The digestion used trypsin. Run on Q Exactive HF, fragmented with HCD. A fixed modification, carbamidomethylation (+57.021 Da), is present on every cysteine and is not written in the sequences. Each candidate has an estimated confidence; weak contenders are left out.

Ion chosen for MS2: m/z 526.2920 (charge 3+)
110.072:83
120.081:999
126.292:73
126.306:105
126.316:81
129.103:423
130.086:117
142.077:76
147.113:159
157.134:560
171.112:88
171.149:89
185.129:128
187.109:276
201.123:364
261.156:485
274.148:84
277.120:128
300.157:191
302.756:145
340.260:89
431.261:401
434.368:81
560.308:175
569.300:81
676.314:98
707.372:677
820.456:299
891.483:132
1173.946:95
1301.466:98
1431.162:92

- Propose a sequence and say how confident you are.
  1) ALDVTSVAIFEGINK (99%)

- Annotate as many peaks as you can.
  147.11	y1
261.16	y2
431.26	y4
560.31	y5
707.37	y6
820.46	y7
185.13	b2
300.16	b3
129.10	y1-H2O
130.09	y1-NH3
157.13	a2
171.11	VA internal
187.11	SV internal
201.12	VT internal
277.12	FE internal
120.08	imm(F)

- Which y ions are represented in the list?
  y1, y2, y4, y5, y6 and y7.